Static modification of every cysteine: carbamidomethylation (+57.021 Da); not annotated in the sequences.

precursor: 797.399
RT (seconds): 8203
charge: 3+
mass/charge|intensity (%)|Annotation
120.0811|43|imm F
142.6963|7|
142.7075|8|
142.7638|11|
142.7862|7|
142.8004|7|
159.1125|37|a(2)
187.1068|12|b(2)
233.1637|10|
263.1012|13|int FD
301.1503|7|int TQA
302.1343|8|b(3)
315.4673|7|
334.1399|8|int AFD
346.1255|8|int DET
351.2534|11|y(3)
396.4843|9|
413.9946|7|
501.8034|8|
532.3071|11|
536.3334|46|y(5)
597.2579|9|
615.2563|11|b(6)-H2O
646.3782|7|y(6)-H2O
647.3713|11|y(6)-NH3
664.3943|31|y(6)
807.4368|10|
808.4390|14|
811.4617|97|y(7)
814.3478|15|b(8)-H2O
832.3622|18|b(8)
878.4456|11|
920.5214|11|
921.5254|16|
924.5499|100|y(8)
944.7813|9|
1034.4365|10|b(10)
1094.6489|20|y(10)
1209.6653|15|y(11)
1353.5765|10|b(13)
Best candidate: SVDETTQAMAFDGIIFQGQSLK(+4) - 0.99
Modified residues: a SILAC label on K22
Cleavages seen: 12 of 21
Protein: Splicing factor U2AF 65 kDa subunit (U2AF2, P26368)
Residues: 204-225
Species: Homo sapiens

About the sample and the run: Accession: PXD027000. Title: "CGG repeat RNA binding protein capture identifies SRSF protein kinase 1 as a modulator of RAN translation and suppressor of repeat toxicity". Organism: Homo sapiens. Recorded for this sample: strain: HEK293T; material: cells; extract: FLAG pull-down of PP7-tagged RNA. Digested with trypsin. Recorded with HCD fragmentation (instrument: Orbitrap Fusion).